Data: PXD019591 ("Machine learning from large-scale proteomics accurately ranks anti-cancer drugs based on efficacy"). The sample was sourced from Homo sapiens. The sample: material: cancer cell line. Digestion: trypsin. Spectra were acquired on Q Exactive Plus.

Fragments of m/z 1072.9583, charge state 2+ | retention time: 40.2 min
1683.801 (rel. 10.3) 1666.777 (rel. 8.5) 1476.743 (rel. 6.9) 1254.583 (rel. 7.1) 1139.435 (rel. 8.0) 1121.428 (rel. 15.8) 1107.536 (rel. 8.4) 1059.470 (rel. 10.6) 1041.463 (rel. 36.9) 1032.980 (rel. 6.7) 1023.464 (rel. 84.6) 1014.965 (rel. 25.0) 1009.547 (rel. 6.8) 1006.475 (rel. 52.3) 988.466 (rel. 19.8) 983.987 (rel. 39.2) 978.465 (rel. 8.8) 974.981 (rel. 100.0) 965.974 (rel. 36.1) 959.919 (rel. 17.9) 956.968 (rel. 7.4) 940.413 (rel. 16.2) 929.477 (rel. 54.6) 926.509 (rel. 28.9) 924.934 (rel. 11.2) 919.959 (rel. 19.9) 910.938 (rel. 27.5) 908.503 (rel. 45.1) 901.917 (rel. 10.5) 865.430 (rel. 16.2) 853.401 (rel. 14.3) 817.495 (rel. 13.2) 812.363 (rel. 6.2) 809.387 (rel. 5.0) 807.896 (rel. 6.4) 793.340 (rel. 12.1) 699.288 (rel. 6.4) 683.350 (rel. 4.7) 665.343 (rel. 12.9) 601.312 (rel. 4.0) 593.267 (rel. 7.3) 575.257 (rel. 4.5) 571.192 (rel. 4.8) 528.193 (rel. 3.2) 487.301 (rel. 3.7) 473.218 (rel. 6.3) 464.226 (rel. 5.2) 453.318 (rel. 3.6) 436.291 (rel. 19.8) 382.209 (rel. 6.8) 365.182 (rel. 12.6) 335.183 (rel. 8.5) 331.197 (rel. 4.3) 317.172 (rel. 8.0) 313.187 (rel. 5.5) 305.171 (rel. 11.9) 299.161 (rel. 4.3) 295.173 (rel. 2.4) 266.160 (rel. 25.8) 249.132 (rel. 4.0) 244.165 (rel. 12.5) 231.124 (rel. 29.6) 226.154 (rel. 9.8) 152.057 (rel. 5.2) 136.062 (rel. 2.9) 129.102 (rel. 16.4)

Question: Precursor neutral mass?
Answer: That works out to 2143.902 Da: (m/z − 1.00728) × 2.

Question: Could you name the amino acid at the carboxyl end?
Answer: Lysine (K)

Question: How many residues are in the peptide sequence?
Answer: It has 17 residues.

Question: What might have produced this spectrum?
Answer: KHS[Phospho]EEAEFTPPLKC[Carbamidomethyl]S[Phospho]PK
Est. probability: 0.99

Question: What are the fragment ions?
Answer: [(129.102, "y1-H2O"), (226.154, "y2-H2O"), (244.165, "y2"), (249.132, "b2-NH3"), (266.160, "b2"), (313.187, "y3-H3PO4"), (335.183, "b3-H3PO4"), (436.291, "PPLK internal"), (464.226, "b4-H3PO4"), (473.218, "y4-H3PO4"), (571.192, "y4"), (593.267, "b5-H3PO4"), (601.312, "y5-H3PO4"), (699.288, "y5"), (793.340, "b7-H3PO4"), (807.896, "y14-H3PO4²⁺"), (812.363, "y6"), (908.503, "y8-H3PO4"), (940.413, "b8-H3PO4"), (959.919, "y16-H3PO4²⁺"), (988.466, "y8-H2O"), (1006.475, "y8"), (1009.547, "y9-H3PO4"), (1041.463, "b9-H3PO4"), (1121.428, "b9-H2O"), (1139.435, "b9"), (1254.583, "y10"), (1476.743, "b13-H3PO4")]

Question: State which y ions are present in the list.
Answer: y2, y4, y5, y6, y8 and y10.

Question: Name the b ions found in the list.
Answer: b2 and b9.